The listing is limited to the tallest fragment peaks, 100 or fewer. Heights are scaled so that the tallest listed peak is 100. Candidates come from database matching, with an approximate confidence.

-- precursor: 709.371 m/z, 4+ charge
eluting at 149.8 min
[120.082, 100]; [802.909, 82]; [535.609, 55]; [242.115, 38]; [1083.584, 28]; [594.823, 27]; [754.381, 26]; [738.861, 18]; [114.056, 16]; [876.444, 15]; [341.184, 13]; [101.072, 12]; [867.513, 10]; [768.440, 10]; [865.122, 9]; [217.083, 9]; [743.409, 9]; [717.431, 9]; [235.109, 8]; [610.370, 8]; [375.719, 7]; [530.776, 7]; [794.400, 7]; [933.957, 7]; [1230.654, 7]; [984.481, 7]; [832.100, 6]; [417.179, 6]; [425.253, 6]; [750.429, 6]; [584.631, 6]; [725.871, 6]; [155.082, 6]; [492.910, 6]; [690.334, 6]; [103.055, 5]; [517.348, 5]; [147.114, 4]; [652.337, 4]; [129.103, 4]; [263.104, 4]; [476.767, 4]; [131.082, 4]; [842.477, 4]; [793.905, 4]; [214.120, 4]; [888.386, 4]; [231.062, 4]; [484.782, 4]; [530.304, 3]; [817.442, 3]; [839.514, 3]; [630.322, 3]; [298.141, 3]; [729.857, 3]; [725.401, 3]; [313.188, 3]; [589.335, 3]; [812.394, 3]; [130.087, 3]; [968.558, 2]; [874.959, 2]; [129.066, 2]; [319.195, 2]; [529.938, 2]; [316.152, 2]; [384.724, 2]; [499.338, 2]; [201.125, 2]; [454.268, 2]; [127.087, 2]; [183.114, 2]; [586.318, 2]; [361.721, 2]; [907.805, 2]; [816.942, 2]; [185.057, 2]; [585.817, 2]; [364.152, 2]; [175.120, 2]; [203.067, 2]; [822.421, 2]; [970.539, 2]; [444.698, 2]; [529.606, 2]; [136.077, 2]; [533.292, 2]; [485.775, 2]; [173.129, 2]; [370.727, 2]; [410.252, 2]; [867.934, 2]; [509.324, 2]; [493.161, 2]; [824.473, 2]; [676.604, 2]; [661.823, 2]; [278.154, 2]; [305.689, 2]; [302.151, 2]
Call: [+42.0106]-AQVLRGTVTDFPGFDERADAETLRK (0.99)
Calculated monoisotopic mass: 2833.4359 Da; Share of listed intensity explained: 83%; Source protein: Annexin A5 (ANXA5, P08758); Position in protein: 2-26; Order not fixed by the main ion series: G6-T7, R17-A18, A20-E21, T22-R24
Fragment matches: 101.072 imm(Q), 114.056 b1, 120.082 imm(F), 127.087 PG-28 internal, 129.103 y1-18, 130.087 y1-17, 147.114 y1, 155.082 PG internal, 173.129 TV-28 internal, 183.114 TV-18 internal, 201.125 TV internal, 214.120 a2, 217.083 TD internal, 235.109 DF-28 internal, 242.115 b2, 263.104 DF internal, 278.154 y7(3+), 298.141 VTD-18 internal, 302.151 FPG internal, 305.689 b5(2+), 313.188 a3, 316.152 VTD internal, 341.184 b3, 364.152 TDF internal, 375.719 b7-18(2+), 384.724 b7(2+), 417.179 DFPG internal, 425.253 b8-18(2+), 454.268 b4, 484.782 b9(2+), 499.338 y4-18, 517.348 y4, 530.304 y9(2+), 533.292 b10-18(2+), 535.609 y14(3+), 584.631 y15(3+), 585.817 y10-18(2+), 586.318 y10-18(2+) isotope, 594.823 y10(2+), 610.370 b5, 652.337 y11(2+), 717.431 y6, 725.871 y12(2+), 750.429 b7-18, 754.381 y13(2+), 768.440 b7, 793.905 y14-18(2+), 794.400 y21(3+), 802.909 y14(2+), 832.100 y22(3+), 839.514 a8, 865.122 y23(3+), 867.513 b8, 867.934 y15-17(2+), 876.444 y15(2+), 907.805 y24(3+), 933.957 y16(2+), 968.558 b9, 984.481 y17(2+), 1083.584 b10, 1230.654 b11

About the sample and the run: The sample comes from Homo sapiens. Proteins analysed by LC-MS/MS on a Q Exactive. Peptides were generated by digestion with trypsin. Fragmentation method: HCD.